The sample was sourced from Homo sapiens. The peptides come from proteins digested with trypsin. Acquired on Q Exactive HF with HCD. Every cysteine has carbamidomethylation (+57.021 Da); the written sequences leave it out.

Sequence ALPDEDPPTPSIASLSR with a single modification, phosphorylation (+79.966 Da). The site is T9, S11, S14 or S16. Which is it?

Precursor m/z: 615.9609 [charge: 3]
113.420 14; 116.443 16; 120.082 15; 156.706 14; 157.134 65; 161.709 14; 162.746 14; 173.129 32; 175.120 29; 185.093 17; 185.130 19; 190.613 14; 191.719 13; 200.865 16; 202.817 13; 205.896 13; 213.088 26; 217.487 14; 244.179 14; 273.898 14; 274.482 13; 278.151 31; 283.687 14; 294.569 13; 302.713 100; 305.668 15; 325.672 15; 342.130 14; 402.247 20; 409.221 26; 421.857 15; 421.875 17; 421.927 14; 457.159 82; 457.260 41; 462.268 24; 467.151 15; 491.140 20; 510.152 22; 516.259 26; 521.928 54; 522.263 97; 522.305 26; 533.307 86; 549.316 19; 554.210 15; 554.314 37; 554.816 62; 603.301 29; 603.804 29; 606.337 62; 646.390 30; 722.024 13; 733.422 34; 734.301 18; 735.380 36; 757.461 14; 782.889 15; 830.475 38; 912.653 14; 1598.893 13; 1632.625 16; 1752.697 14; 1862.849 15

Fits T9, not S11: y7+ at 733.422 and y8+ at 830.475. Checked against y5+ at 533.307, y7+ at 733.422 and y8+ at 830.475: T9 fits, no fit for S14. Ion(s) y5+ at 533.307, y7+ at 733.422 and y8+ at 830.475: match for T9, no match for S16. The modified residue is T9: ALPDEDPPT(ph)PSIASLSR.

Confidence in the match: 0.99
Peak assignments:
* 175.120 = y1+
* 462.268 = y4+
* 533.307 = y5+
* 646.390 = y6+
* 733.422 = y7+
* 830.475 = y8+
* 603.301 = y11++
* 185.130 = b2+
* 457.260 = y9-H3PO4++
* 554.314 = y11-H3PO4++
* 157.134 = a2+
* 342.130 = PDE internal
* 457.159 = PDED internal
* 554.210 = PDEDP internal
* 603.804 = y11++ M+1